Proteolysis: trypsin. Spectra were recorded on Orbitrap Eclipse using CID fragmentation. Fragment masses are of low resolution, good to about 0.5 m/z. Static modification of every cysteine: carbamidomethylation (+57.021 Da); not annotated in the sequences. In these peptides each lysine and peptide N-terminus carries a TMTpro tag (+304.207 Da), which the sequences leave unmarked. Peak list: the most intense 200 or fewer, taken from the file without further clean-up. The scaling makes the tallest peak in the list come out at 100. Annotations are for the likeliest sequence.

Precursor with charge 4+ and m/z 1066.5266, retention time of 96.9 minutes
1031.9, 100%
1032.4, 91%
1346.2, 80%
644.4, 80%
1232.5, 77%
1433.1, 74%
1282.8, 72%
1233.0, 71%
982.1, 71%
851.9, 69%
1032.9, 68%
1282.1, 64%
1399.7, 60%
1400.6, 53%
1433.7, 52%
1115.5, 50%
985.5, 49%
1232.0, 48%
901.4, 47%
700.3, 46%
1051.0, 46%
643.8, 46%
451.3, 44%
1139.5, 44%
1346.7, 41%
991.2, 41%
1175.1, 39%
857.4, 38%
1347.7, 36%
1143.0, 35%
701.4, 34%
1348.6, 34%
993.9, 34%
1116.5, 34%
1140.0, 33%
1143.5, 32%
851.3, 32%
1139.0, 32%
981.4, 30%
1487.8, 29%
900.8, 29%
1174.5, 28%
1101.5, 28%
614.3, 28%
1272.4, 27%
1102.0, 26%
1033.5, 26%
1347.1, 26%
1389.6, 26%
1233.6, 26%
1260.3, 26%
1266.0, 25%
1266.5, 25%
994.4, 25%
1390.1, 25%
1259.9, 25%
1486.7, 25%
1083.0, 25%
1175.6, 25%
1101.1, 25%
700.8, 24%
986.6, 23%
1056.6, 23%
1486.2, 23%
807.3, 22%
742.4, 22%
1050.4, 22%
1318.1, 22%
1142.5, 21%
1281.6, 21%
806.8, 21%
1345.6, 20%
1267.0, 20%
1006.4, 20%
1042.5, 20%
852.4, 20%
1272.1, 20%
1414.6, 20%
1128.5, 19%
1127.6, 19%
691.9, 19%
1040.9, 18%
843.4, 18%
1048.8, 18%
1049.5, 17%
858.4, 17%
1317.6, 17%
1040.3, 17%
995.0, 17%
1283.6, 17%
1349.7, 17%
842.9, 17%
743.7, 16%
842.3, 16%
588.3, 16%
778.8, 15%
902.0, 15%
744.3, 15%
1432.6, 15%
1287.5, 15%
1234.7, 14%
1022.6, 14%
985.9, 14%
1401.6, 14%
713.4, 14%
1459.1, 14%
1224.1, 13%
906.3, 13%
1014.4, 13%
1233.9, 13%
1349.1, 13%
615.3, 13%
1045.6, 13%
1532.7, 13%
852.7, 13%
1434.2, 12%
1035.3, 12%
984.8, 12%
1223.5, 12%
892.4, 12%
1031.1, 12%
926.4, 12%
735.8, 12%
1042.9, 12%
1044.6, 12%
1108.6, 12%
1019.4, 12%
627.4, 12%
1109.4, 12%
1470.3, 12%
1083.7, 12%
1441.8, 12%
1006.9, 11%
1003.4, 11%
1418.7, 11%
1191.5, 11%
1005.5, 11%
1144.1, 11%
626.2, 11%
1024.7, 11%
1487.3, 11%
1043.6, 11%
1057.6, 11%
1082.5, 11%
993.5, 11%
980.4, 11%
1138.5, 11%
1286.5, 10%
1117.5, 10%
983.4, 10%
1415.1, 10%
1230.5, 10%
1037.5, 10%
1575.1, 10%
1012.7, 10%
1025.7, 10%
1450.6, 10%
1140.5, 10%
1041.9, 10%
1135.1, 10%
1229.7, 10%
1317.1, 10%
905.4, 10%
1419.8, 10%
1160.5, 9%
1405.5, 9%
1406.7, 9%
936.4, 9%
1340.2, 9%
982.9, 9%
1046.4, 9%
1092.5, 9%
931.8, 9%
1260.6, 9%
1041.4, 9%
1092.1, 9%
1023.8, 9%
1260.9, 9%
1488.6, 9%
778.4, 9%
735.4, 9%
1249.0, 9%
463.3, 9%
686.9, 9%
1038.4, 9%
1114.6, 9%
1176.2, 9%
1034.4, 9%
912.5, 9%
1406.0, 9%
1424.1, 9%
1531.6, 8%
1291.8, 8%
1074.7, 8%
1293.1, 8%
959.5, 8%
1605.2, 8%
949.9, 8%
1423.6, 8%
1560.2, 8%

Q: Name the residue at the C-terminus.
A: Lysine (K)

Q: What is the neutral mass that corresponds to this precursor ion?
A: The calculation (m/z − 1.00728) × 4 returns 4262.077 Da.

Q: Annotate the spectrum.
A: 451.3 = y1 | 463.3 = b2 | 614.3 = y2 | 615.3 = y2 M+1 | 626.2 = b3 | 713.4 = b4 | 742.4 = y3 | 842.3 = b5 | 857.4 = y4 | 858.4 = y4 M+1 | 985.5 = y5 | 993.9 = b17^2 | 1056.6 = y6 | 1057.6 = y6 M+1 | 1082.5 = y17^2 | 1101.1 = b19^2 | 1115.5 = b7 | 1116.5 = b7 M+1 | 1127.6 = y7 | 1139.5 = y18^2 | 1175.1 = y19^2 | 1232.5 = y20^2 | 1282.1 = y21^2 | 1286.5 = b9 | 1317.1 = y22^2 | 1346.2 = y23^2 | 1399.7 = b10 | 1400.6 = b10 M+1 | 1418.7 = y10 | 1419.8 = y10 M+1 | 1433.1 = y25^2 | 1486.7 = b11

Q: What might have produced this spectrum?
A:
1) GTYSECINGLSSGAVDALTTDDSILAGYAAQDQYK, confident

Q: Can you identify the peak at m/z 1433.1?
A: m/z 1433.1, ion y25^2, the last 25 residues (SSGAVDALTTDDSILAGYAAQDQYK), charge 2+.

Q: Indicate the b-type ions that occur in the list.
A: b2, b3, b4, b5, b7, b9, b10, b11, b17 and b19.

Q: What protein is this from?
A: Glutamate-binding protein of ABC transporter system (KY5_5909c, A0A291QHD0), residues 174 to 208.